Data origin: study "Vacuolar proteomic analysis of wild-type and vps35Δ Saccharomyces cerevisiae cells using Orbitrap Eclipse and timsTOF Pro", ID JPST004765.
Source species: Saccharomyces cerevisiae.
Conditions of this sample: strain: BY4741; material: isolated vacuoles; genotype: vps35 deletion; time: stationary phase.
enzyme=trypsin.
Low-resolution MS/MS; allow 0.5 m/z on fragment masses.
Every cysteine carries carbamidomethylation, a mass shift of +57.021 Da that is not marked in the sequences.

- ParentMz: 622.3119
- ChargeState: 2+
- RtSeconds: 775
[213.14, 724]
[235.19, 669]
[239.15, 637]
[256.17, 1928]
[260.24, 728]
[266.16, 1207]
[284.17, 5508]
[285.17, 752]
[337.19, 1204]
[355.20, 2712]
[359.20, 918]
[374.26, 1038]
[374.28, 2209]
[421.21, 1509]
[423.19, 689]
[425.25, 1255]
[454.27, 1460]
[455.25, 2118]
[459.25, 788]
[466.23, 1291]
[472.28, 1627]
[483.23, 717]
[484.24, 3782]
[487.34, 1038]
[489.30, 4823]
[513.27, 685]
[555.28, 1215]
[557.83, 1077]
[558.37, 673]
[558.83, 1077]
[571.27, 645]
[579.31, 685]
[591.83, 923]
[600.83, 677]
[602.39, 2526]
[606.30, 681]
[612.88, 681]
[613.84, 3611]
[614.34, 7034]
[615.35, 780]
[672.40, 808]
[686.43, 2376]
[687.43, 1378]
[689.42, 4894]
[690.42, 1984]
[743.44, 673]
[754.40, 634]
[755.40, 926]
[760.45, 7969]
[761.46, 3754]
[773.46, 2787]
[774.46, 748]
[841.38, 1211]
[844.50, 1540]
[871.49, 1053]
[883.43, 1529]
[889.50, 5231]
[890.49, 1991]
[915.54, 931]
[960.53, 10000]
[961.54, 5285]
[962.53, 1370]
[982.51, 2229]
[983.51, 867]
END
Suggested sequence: (+26)-EQAEASIDNLK
Confidence: low
Measured neutral mass: 1242.609 Da
Identified fragments:
256.17 a2
260.24 y2
266.16 b2-H2O
284.17 b2
337.19 b3-H2O
355.20 b3
374.28 y3
466.23 b4-H2O
472.28 y4-NH3
484.24 b4
489.30 y4
555.28 b5
602.39 y5
672.40 y6-NH3
689.42 y6
690.42 y6 isotope
743.44 y7-NH3
755.40 b7
760.45 y7
761.46 y7 isotope
871.49 y8-H2O
889.50 y8
890.49 y8 isotope
960.53 y9
961.54 y9 isotope